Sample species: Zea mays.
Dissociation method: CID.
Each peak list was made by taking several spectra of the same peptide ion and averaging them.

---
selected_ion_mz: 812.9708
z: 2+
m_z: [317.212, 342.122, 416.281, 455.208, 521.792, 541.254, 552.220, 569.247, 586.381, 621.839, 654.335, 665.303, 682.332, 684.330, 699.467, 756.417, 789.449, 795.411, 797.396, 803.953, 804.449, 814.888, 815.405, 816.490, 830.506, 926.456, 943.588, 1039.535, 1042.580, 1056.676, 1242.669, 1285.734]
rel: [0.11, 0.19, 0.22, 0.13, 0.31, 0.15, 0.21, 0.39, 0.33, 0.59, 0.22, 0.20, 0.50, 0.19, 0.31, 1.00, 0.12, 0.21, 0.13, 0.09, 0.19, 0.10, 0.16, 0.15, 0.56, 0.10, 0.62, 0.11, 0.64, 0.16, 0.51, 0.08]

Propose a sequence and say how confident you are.
LPEDNLIMLGIVGIK - 99%

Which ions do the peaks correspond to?
- 756.417: y14 2+
- 943.588: y9
- 830.506: y8
- 682.332: b6
- 569.247: b5
- 586.381: y6
- 699.467: y7
- 416.281: y4
- 654.335: a6
- 795.411: b7
- 552.220: b5-NH3
- 665.303: b6-NH3
- 342.122: PED internal
- 804.449: precursor-NH3 2+
- 1056.676: y10
- 541.254: a5
- 455.208: b4
- 1039.535: b9
- 317.212: y3
- 926.456: b8
- 803.953: precursor-H2O 2+
- 1285.734: y12

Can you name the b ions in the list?
b4, b5, b6, b7, b8 and b9.